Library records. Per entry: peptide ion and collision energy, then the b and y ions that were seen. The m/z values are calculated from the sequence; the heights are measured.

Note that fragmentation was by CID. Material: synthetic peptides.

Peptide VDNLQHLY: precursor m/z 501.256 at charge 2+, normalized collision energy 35
182.081 <55> (y1);
215.103 <39> (b2);
295.165 <27> (y2);
329.146 <29> (b3);
354.177 <9> (b6++);
394.208 <14> (y6++);
410.719 <48> (b7++);
432.224 <82> (y3);
442.230 <38> (b4);
451.722 <12> (y7++);
560.283 <84> (y4);
570.288 <29> (b5);
673.367 <46> (y5);
707.347 <32> (b6);
787.410 <100> (y6);
820.431 <73> (b7);
902.437 <43> (y7)

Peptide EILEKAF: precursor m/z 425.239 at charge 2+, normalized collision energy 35
166.086 <57> (y1);
237.123 <9> (y2);
243.134 <33> (b2);
304.176 <82> (y5++);
342.700 <2> (b6++);
356.218 <2> (b3);
360.718 <2> (y6++);
365.218 <100> (y3);
485.261 <1> (b4);
494.261 <74> (y4);
607.345 <49> (y5);
684.393 <5> (b6)

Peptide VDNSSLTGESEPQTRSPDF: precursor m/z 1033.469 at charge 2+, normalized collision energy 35
378.166 <9> (y3);
465.198 <6> (y4);
616.294 <2> (b6);
621.299 <11> (y5);
717.341 <3> (b7);
722.347 <11> (y6);
774.363 <1> (b8);
782.368 <7> (y14++);
801.374 <2> (b15++);
825.884 <1> (y15++);
844.890 <3> (b16++);
850.405 <4> (y7);
869.400 <3> (y16++);
893.416 <2> (b17++);
903.405 <6> (b9);
926.421 <5> (y17++);
947.458 <100> (y8);
950.930 <25> (b18++);
983.935 <3> (y18++);
990.437 <3> (b10);
1076.501 <13> (y9);
1119.480 <21> (b11);
1163.533 <27> (y10);
1292.575 <5> (y11);
1344.591 <4> (b13);
1349.597 <21> (y12);
1445.639 <5> (b14);
1450.645 <19> (y13);
1563.729 <3> (y14);
1601.740 <10> (b15);
1650.761 <2> (y15);
1688.772 <20> (b16)

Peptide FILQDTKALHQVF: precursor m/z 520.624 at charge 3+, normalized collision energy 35
166.086 <5> (y1);
261.160 <13> (b2);
322.182 <1> (y5++);
357.700 <2> (y6++);
374.244 <2> (b3);
421.748 <3> (y7++);
472.272 <20> (y8++);
502.302 <6> (b4);
530.272 <2> (y4);
584.330 <2> (b10++);
593.814 <12> (y10++);
617.329 <4> (b5);
648.359 <5> (b11++);
650.356 <100> (y11++);
697.893 <24> (b12++);
706.898 <9> (y12++);
714.393 <2> (y6)